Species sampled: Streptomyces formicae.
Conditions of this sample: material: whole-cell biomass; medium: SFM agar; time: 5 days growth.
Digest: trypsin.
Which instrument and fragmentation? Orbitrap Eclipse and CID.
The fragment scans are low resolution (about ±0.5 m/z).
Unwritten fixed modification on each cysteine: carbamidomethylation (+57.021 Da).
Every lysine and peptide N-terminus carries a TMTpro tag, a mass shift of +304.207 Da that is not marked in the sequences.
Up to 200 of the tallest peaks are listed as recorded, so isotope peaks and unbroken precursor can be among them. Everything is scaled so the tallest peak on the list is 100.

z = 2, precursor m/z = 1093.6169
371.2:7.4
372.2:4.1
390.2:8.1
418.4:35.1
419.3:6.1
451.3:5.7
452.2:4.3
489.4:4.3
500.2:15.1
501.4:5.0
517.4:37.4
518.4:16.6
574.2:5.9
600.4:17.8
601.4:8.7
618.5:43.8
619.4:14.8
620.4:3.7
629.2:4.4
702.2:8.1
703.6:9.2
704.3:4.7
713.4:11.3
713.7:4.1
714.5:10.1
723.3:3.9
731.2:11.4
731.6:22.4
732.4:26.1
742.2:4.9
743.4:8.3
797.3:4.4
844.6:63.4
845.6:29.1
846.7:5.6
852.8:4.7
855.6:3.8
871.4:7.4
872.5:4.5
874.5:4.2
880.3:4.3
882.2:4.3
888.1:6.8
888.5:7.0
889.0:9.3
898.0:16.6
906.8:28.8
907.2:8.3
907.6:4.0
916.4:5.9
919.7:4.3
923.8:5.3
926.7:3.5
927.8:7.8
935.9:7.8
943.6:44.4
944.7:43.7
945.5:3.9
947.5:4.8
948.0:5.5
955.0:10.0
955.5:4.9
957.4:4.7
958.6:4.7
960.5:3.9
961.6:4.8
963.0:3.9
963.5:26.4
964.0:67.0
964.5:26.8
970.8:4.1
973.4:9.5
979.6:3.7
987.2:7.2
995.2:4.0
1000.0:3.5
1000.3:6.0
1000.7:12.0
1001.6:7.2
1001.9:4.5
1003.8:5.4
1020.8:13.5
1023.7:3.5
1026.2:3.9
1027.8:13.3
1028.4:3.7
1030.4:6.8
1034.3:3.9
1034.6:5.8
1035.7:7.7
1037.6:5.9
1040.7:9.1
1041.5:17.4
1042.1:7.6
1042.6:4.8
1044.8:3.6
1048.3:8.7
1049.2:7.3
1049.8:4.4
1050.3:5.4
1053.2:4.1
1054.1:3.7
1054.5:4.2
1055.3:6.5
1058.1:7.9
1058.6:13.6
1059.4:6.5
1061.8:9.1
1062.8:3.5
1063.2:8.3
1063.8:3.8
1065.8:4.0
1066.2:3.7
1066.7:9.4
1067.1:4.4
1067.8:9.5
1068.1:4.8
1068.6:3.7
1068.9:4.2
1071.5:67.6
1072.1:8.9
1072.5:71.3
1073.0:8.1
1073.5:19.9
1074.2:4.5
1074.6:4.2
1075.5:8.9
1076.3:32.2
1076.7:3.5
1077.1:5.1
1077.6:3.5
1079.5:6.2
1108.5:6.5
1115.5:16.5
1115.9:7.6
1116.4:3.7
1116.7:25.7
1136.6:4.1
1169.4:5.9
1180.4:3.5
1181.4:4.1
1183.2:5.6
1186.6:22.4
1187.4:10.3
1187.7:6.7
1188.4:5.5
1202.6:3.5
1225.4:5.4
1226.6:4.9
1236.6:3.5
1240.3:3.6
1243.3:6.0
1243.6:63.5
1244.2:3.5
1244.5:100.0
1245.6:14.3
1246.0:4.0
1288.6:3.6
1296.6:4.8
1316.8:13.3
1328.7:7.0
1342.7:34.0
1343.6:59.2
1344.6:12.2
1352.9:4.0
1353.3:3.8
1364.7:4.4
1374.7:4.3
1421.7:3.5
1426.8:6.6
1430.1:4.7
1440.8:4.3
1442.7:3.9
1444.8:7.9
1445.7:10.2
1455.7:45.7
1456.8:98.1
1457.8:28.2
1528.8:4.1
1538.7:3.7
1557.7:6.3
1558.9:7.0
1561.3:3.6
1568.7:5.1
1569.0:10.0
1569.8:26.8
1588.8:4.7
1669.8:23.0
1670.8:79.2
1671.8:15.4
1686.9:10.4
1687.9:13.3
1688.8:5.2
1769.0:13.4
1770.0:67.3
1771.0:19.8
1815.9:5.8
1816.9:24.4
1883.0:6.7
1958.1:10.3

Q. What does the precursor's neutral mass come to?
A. 2185.219 Da = 2 × (m/z − 1.00728).

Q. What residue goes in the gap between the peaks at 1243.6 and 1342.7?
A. Delta = 99.1; match: valine (V) (residue mass 99.1).

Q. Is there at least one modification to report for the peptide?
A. None to report.

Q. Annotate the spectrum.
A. 371.2 y3, 418.4 b1, 419.3 b1+i, 489.4 a2, 500.2 y4, 517.4 b2, 518.4 b2+i, 600.4 b3-H2O, 601.4 b3-H2O+i, 618.5 b3, 619.4 b3+i, 629.2 y5, 703.6 a4, 731.6 b4, 844.6 b5, 845.6 b5+i, 871.4 y7, 872.5 y7+i, 943.6 b6, 1000.7 b7, 1001.6 b7+i, 1071.5 y9, 1186.6 y10, 1243.6 y11, 1342.7 y12, 1426.8 b11-H2O, 1444.8 b11, 1455.7 y13, 1669.8 y15, 1686.9 b13, 1687.9 b13+i, 1769.0 y16

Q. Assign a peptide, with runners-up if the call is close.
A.
1. LVTILVGDAEEIEEPVR | 0.99

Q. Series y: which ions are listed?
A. y3, y4, y5, y7, y9, y10, y11, y12, y13, y15 and y16.